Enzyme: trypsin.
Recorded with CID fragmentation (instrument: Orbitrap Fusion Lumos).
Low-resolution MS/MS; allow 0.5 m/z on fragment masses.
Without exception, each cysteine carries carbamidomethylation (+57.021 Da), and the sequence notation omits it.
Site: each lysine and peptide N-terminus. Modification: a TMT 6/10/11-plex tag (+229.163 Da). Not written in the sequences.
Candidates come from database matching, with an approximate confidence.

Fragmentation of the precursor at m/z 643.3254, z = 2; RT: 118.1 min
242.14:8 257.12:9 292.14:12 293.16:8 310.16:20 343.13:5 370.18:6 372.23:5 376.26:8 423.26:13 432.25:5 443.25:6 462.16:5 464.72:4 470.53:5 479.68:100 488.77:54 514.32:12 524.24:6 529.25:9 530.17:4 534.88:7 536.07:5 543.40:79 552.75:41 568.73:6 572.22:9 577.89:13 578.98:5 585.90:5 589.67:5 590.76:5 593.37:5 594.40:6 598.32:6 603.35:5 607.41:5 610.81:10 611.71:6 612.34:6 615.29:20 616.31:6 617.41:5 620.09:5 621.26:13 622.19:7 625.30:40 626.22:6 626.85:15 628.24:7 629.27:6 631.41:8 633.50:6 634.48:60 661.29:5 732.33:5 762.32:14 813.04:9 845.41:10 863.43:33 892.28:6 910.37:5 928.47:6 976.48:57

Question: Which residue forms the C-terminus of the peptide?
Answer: Tyrosine [Y].

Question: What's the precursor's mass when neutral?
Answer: Taking the proton mass 1.00728 off the m/z and then multiplying by 2 gives 1284.636 Da.

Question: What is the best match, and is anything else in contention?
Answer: QTDSTTLQY (0.99)

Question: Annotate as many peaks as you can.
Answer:
310.16: y2
423.26: y3
524.24: y4
625.30: y5
928.47: y8
661.29: b4
762.32: b5
863.43: b6
976.48: b7
292.14: y2-18
910.37: y8-18
845.41: b6-18
634.48: prec-18(2+)
626.22: y5 isotope

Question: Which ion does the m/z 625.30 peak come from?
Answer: m/z 625.30: y5, the last 5 residues (TTLQY), charge 1+.

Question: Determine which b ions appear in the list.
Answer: b4, b5, b6 and b7.